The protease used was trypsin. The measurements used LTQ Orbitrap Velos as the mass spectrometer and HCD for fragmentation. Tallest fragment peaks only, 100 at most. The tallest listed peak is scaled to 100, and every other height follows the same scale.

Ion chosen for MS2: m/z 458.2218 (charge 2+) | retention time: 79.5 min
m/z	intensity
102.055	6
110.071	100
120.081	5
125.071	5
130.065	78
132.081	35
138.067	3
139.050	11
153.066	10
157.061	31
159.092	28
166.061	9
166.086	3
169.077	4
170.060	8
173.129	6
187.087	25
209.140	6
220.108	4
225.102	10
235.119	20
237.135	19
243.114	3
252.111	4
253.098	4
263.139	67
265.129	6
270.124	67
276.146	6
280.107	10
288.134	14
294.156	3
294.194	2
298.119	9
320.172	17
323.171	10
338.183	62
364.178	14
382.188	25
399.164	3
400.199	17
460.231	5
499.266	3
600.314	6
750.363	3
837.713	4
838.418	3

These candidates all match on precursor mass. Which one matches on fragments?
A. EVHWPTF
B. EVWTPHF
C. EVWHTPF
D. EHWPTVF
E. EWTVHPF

It's E: EWTVHPF. b and y ions that find a matching peak: 2 for A, 3 for B, 3 for C, 2 for D and 6 for E.

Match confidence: 99%
Assigned peaks:
m/z 166.086: y1
m/z 263.139: y2
m/z 400.199: y3
m/z 499.266: y4
m/z 600.314: y5
m/z 750.363: b6
m/z 382.188: y3-H2O
m/z 298.119: b2-H2O
m/z 399.164: b3-H2O
m/z 102.055: a1
m/z 288.134: a2
m/z 320.172: int. TVH-H2O
m/z 338.183: int. TVH
m/z 110.071: imm H
m/z 120.081: imm F
m/z 159.092: imm W